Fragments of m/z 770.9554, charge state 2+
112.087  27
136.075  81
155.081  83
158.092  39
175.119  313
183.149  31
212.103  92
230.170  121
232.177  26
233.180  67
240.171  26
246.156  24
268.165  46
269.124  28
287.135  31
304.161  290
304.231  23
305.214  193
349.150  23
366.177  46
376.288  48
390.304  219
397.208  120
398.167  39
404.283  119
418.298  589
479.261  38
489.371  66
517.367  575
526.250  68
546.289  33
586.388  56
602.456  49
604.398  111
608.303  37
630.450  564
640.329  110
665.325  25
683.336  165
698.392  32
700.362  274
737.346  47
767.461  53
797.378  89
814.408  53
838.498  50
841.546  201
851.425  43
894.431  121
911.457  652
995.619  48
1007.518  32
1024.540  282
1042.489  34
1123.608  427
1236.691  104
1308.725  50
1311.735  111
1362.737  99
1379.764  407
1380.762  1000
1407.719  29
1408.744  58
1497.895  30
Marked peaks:
* 175.119 = y1
* 304.161 = y2
* 546.289 = y4
* 700.362 = y6
* 814.408 = y7
* 911.457 = y8
* 1024.540 = y9
* 1123.608 = y10
* 418.298 = b1
* 517.367 = b2
* 630.450 = b3
* 841.546 = b5
* 995.619 = b7
* 158.092 = y1-NH3
* 287.135 = y2-NH3
* 683.336 = y6-NH3
* 797.378 = y7-NH3
* 894.431 = y8-NH3
* 1007.518 = y9-NH3
* 390.304 = a1
* 489.371 = a2
* 602.456 = a3
* 155.081 = internal-PG
* 212.103 = internal-PN
* 268.165 = internal-PGL
* 269.124 = internal-NPG
* 366.177 = internal-PNPG
* 397.208 = internal-PGLE
* 479.261 = internal-PNPGL
* 526.250 = internal-PGLEE
* 608.303 = internal-PNPGLE
* 112.087 = R-NH3 immonium
* 305.214 = tag ion
Peptide candidates:
#1 (tmtpro)-LVLPNPGLEER (0.99)
Elemental formula: C63[13C]7H118N16[15N]2O20
Error: +1.1 ppm
Share of listed intensity explained: 66%
Bonds covered: 8 of 10
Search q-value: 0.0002
Species: Mus musculus

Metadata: The biological source of the sample is Mus musculus. Sample conditions: strain: C57BL/6J; genotype: wild type; mixed in run: ages 6, 15, 24 and 30 months. For digestion, trypsin was used. Instrument of acquisition: Orbitrap Fusion Lumos.